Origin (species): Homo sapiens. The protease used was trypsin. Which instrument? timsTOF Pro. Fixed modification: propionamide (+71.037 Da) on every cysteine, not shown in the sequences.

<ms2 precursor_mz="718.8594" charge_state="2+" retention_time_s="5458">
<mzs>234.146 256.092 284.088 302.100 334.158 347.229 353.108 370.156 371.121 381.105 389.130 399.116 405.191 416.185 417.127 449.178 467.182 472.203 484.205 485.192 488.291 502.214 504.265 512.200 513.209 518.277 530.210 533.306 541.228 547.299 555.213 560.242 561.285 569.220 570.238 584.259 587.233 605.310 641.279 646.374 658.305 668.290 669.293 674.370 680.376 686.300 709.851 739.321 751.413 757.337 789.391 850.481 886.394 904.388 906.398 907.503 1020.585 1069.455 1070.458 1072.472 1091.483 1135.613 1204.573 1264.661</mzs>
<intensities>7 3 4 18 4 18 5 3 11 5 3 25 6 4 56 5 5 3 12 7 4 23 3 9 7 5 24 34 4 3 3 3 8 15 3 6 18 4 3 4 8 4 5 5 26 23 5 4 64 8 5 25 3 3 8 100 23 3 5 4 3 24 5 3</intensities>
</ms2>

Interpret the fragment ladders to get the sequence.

Neutral precursor mass: 1435.704 Da, from m/z 718.8594 at charge 2+.

y ladder (C-terminus first), start = water + proton (19.018):
y2 234.146: +215.128 = a gap (could be K + S, in either order)
y3 347.229: +113.083 = L/I
y4 533.306: +186.077 = W
y5 680.376: +147.070 = F
y6 751.413: +71.037 = A
y7 850.481: +99.068 = V
y8 907.503: +57.022 = G
y9 1020.585: +113.082 = L/I
y10 1135.613: +115.028 = D
y11 1264.661: +129.048 = E
MH+ - last y ion: 172.05 = a gap (could be D + G, in either order)

b ladder, read from the N-terminal end, beginning with a proton (1.007):
b 302.100: +301.093 = a gap (could be D + W, in either order)
b 417.127: +115.027 = D
b 530.210: +113.083 = L/I
b 587.233: +57.023 = G
b 686.300: +99.067 = V
b 757.337: +71.037 = A

Together the steps give [172.05 Da]EDLGVAFWL[215.128 Da], with each open stretch written as its mass. Mass does not tell L from I, so L stands for either.

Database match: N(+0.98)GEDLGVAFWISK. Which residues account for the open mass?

N(+0.98)G accounts for the 172.05 gap (calc. 172.048).
SK accounts for the 215.128 gap (calc. 215.127).
The peptide's calculated mass is 1435.698 Da.

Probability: 99%
Ions assigned:
y2: 234.146
y3: 347.229
y4: 533.306
y5: 680.376
y6: 751.413
y7: 850.481
y8: 907.503
y9: 1020.585
y10: 1135.613
y11: 1264.661
b3: 302.100
b4: 417.127
b5: 530.210
b6: 587.233
b7: 686.300
b8: 757.337
b3-H2O: 284.088
b4-H2O: 399.116
b5-H2O: 512.200
b6-H2O: 569.220
b7-H2O: 668.290
b8-H2O: 739.321
b9-H2O: 886.394
b10-H2O: 1072.472
a4: 389.130
a5: 502.214
a7: 658.305
p-H2O 2+: 709.851
internal-FW: 334.158
internal-AFW: 405.191
internal-VAFW: 504.265
internal-AFWI: 518.277